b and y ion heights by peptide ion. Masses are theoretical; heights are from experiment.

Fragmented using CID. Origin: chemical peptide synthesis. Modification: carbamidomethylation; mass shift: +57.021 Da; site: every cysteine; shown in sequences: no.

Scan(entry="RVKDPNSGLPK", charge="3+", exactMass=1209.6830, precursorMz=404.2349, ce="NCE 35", peakList={122.586: (12, "y_2(2+)"), 128.592: (7, "b_2(2+)"), 179.128: (14, "y_3(2+)"), 192.640: (42, "b_3(2+)"), 207.639: (19, "y_4(2+)"), 251.155: (2710, "y_5(2+)"), 298.679: (16, "b_5(2+)"), 357.250: (10000, "y_3"), 399.217: (26, "b_7(2+)"), 427.728: (1124, "b_8(2+)"), 478.264: (179, "y_9(2+)"), 499.299: (8105, "b_4"), 501.303: (4001, "y_5"), 527.798: (158, "y_10(2+)"), 532.796: (1646, "b_10(2+)"), 596.352: (831, "b_5"), 615.346: (1288, "y_6"), 710.394: (346, "b_6"), 712.399: (1421, "y_7"), 797.426: (56, "b_7"), 827.426: (103, "y_8"), 854.448: (129, "b_8"), 955.521: (57, "y_9"), 967.532: (234, "b_9"), 1054.589: (3, "y_10"), 1064.585: (2, "b_10")})

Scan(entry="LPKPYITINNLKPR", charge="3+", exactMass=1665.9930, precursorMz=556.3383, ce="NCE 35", peakList={170.123: (7, "b_3(2+)"), 175.119: (95, "y_1"), 211.144: (267, "b_2"), 257.179: (47, "y_4(2+)"), 272.172: (531, "y_2"), 300.181: (46, "b_5(2+)"), 314.200: (66, "y_5(2+)"), 339.239: (565, "b_3"), 356.723: (25, "b_6(2+)"), 371.222: (185, "y_6(2+)"), 400.267: (553, "y_3"), 407.247: (79, "b_7(2+)"), 427.764: (200, "y_7(2+)"), 436.292: (69, "b_4"), 463.789: (56, "b_8(2+)"), 478.288: (374, "y_8(2+)"), 513.351: (596, "y_4"), 534.830: (254, "y_9(2+)"), 599.355: (119, "b_5"), 616.362: (310, "y_10(2+)"), 627.394: (388, "y_5"), 634.374: (107, "b_11(2+)"), 664.888: (10000, "y_11(2+)"), 712.439: (201, "b_6"), 728.935: (2377, "y_12(2+)"), 741.437: (572, "y_6"), 746.948: (28, "b_13(2+)"), 777.462: (969, "y_13(2+)"), 813.487: (347, "b_7"), 854.521: (162, "y_7"), 926.571: (196, "b_8"), 955.568: (191, "y_8"), 1040.614: (83, "b_9"), 1068.652: (67, "y_9"), 1154.657: (60, "b_10"), 1231.716: (9, "y_10"), 1267.741: (62, "b_11"), 1328.769: (9, "y_11")})

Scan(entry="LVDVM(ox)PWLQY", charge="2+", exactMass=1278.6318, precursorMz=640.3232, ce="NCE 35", peakList={182.081: (280, "y_1"), 213.160: (55, "b_2"), 310.140: (1434, "y_2"), 328.187: (717, "b_3"), 423.224: (1293, "y_3"), 427.255: (1343, "b_4"), 574.291: (10000, "b_5"), 609.303: (2319, "y_4"), 671.343: (493, "b_6"), 706.356: (8760, "y_5"), 853.391: (1101, "y_6"), 857.423: (2234, "b_7"), 952.460: (866, "y_7"), 970.507: (3225, "b_8"), 1067.487: (232, "y_8"), 1098.565: (4021, "b_9"), 1166.555: (50, "y_9")})

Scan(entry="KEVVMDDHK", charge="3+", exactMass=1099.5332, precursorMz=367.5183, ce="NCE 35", peakList={142.589: (1342, "y_2(2+)"), 147.113: (910, "y_1"), 179.110: (72, "b_3(2+)"), 200.103: (5703, "y_3(2+)"), 228.644: (294, "b_4(2+)"), 257.616: (2742, "y_4(2+)"), 258.145: (2742, "b_2"), 284.172: (1779, "y_2"), 294.165: (266, "b_5(2+)"), 323.137: (4265, "y_5(2+)"), 351.678: (1790, "b_6(2+)"), 357.213: (2529, "b_3"), 399.199: (1342, "y_3"), 409.192: (496, "b_7(2+)"), 422.205: (1125, "y_7(2+)"), 456.282: (8164, "b_4"), 477.721: (9136, "b_8(2+)"), 486.726: (10000, "y_8(2+)"), 514.226: (7725, "y_4"), 587.322: (936, "b_5"), 645.266: (2739, "y_5"), 702.349: (1003, "b_6"), 744.334: (220, "y_6"), 817.376: (294, "b_7")})

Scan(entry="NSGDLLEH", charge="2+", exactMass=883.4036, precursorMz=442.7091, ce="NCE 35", peakList={156.077: (441, "y_1"), 202.082: (3792, "b_2"), 256.147: (12, "y_4(2+)"), 259.104: (318, "b_3"), 285.119: (874, "y_2"), 313.661: (58, "y_5(2+)"), 342.172: (51, "y_6(2+)"), 374.131: (841, "b_4"), 385.688: (1034, "y_7(2+)"), 398.203: (2357, "y_3"), 487.215: (574, "b_5"), 511.287: (1779, "y_4"), 600.299: (303, "b_6"), 626.314: (1385, "y_5"), 683.336: (10000, "y_6"), 729.341: (134, "b_7"), 770.368: (1049, "y_7")})

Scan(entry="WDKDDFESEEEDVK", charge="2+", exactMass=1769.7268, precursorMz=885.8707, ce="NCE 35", peakList={302.114: (128, "b_2"), 361.208: (510, "y_3"), 430.208: (503, "b_3"), 482.709: (468, "y_8(2+)"), 490.251: (1193, "y_4"), 512.206: (361, "b_8(2+)"), 545.235: (1648, "b_4"), 556.243: (274, "y_9(2+)"), 613.757: (670, "y_10(2+)"), 619.293: (2014, "y_5"), 641.249: (662, "b_10(2+)"), 660.262: (2441, "b_5"), 671.270: (320, "y_11(2+)"), 705.770: (786, "b_11(2+)"), 735.318: (10000, "y_12(2+)"), 748.336: (1145, "y_6"), 763.284: (809, "b_12(2+)"), 807.331: (1543, "b_6"), 812.818: (1355, "b_13(2+)"), 835.368: (6357, "y_7"), 936.373: (2421, "b_7"), 964.411: (3362, "y_8"), 1023.405: (272, "b_8"), 1111.479: (4263, "y_9"), 1152.448: (1429, "b_9"), 1226.506: (3879, "y_10"), 1281.491: (800, "b_10"), 1341.533: (3965, "y_11"), 1410.533: (388, "b_11"), 1469.628: (629, "y_12"), 1525.560: (4141, "b_12"), 1584.655: (191, "y_13"), 1624.629: (959, "b_13")})

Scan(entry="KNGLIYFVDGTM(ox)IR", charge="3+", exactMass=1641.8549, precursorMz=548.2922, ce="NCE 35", peakList={175.119: (1046, "y_1"), 207.129: (54, "b_4(2+)"), 218.123: (52, "y_3(2+)"), 243.145: (214, "b_2"), 268.647: (128, "y_4(2+)"), 288.203: (2776, "y_2"), 297.157: (371, "y_5(2+)"), 300.167: (95, "b_3"), 345.203: (252, "b_6(2+)"), 354.671: (1552, "y_6(2+)"), 404.205: (2700, "y_7(2+)"), 413.251: (836, "b_4"), 418.737: (4297, "b_7(2+)"), 435.238: (1335, "y_3"), 468.271: (10000, "b_8(2+)"), 477.739: (1259, "y_8(2+)"), 525.785: (3225, "b_9(2+)"), 526.335: (6001, "b_5"), 554.295: (470, "b_10(2+)"), 559.271: (696, "y_9(2+)"), 593.308: (3748, "y_5"), 604.819: (809, "b_11(2+)"), 615.813: (403, "y_10(2+)"), 672.355: (505, "y_11(2+)"), 678.337: (4526, "b_12(2+)"), 689.398: (1942, "b_6"), 700.866: (645, "y_12(2+)"), 708.334: (8232, "y_6"), 734.879: (2566, "b_13(2+)"), 757.887: (1464, "y_13(2+)"), 807.403: (2180, "y_7"), 836.466: (3833, "b_7"), 935.535: (1203, "b_8"), 954.471: (154, "y_8"), 1050.562: (284, "b_9"), 1107.583: (62, "b_10"), 1117.535: (12, "y_9")})